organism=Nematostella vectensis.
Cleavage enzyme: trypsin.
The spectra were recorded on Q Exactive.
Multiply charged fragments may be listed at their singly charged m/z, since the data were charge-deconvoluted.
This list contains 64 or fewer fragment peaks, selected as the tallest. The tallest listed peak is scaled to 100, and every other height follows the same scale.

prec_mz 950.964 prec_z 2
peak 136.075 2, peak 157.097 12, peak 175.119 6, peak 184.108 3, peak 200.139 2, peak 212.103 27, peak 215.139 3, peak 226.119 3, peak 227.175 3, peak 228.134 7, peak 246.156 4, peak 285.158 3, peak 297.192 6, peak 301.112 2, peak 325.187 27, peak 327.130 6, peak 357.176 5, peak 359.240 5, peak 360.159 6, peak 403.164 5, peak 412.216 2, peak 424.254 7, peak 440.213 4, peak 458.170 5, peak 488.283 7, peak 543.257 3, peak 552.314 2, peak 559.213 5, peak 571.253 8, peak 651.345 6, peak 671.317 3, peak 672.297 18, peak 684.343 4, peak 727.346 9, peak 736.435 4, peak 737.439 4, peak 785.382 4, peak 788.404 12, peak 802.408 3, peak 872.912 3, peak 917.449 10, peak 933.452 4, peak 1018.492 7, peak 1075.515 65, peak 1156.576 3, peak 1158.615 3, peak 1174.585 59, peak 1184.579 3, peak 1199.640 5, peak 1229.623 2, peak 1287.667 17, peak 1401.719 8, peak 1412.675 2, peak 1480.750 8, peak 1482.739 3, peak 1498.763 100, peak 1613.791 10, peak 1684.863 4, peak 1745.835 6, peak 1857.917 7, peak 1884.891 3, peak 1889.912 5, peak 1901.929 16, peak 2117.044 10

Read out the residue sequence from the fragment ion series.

The precursor's neutral mass is 1899.913 Da, given m/z 950.964 and charge 2+.

Beginning at water plus a proton (19.018), read the y ions from the C-terminus:
y1 175.119: +156.101 = R
y2 246.156: +71.037 = A
y3 359.240: +113.084 = L/I
y4 488.283: +129.043 = E
y5 651.345: +163.062 = Y
y6 788.404: +137.059 = H
y7 917.449: +129.045 = E
y8 1018.492: +101.043 = T
y9 1075.515: +57.023 = G
y10 1174.585: +99.070 = V
y11 1287.667: +113.082 = L/I
y12 1401.719: +114.052 = N
y13 1498.763: +97.044 = P
y14 1613.791: +115.028 = D
Last y ion to whole peptide (MH+): 287.13 = a gap that may be M + R, or T + W (this step gives no order)

With a proton (1.007) as the starting point, the b ladder from the N-terminus reads:
b? 157.097: +156.090 = a gap that may be R, or G + V (this step gives no order)
b? 403.164: +246.067 = a gap that may be D + M (this step gives no order)
b? 727.346: +324.182 = residues left unassigned

The complement of y 1613.791 lies 131.04 from b 157.097: M

These singly charged ions give only part of the sequence: (156.090 Da)MDPNLVGTEHYELAR. Each L may be isoleucine.

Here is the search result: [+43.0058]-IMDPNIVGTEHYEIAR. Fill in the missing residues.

156.090 Da is [+43.0058]-I, whose residues add up to 156.090.
Calculated mass 1899.915 Da; observed 1899.913 Da.

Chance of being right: 0.90
Ions assigned: 1498.763 (y13); 1075.515 (y9); 1174.585 (y10); 212.103 (internal-PN); 325.187 (internal-PNI); 1287.667 (y11); 157.097 (b1); 788.404 (y6); 1613.791 (y14); 917.449 (y7); 727.346 (b6); 1401.719 (y12); 1480.750 (y13-H2O); 228.134 (internal-NI); 1018.492 (y8); 424.254 (internal-PNIV); 488.283 (y4); 651.345 (y5); 327.130 (internal-DPN); 175.119 (y1); 559.213 (internal-EHYE); 458.170 (internal-MDPN); 403.164 (b3); 359.240 (y3); 246.156 (y2); 440.213 (internal-DPNI); 872.912 (y15++); 184.108 (internal-PN-CO); 543.257 (internal-HYEI); 1156.576 (y10-H2O); 200.139 (internal-NI-CO); 136.075 (imm. Y)